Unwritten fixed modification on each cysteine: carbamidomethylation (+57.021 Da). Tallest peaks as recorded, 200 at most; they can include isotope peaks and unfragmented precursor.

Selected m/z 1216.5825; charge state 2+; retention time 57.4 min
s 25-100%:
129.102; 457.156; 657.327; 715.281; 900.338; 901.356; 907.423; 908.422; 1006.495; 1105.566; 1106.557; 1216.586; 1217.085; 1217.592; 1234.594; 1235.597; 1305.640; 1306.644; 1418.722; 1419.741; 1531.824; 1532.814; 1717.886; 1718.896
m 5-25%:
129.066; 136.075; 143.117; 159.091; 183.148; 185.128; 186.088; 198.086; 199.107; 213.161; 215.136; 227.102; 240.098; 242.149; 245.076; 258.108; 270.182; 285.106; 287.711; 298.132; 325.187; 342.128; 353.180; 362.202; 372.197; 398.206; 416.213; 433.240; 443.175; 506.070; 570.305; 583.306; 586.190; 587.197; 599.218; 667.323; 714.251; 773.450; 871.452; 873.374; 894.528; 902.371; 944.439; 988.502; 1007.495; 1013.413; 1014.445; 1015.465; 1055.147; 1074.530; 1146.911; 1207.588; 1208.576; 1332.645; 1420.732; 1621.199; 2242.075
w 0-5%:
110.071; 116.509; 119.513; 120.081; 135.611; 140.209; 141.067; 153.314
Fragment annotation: y3 +TNK (362.202) | y4 +A (433.240) | y5 +H (570.305) | y6 +S (657.327) | y8 +SY (907.423) | y9 +V (1006.495) | y10 +V (1105.566) | y11 +E (1234.594) | y12 +A (1305.640) | y13 +L (1418.722) | y14 +I (1531.824) | y15 +W (1717.886) | b7 (715.281) | b8 +W (901.356) | b9 +I (1014.445) | y1-H2O (129.102) | y4-NH3 (416.213) | y9-H2O (988.502) | a2 (143.117) | a8 (873.374) | precursor-H2O^2+ (1207.588) | precursor^2+ (1216.586) | int. LA (185.128) | int. EQ-H2O (240.098) | int. DE (245.076) | int. EQ (258.108) | H immonium (110.071) | Y immonium (136.075) | W immonium (159.091) | y8 isotope (908.422) | y9 isotope (1007.495) | precursor^2+ isotope (1217.085) | precursor^2+ 2nd isotope (1217.592) | y11 isotope (1235.597) | y12 isotope (1306.644) | y15 isotope (1718.896)
Putative peptide: AVDGDEQWILAEVVSYSHATNK
Confidence: 90%
Elemental formula: C107H162N28O37
Calculated monoisotopic mass: 2431.1656 Da
Observed mass: 2431.150 Da

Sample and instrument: Origin (species): Homo sapiens. Digestion: trypsin. The spectra were recorded with HCD fragmentation.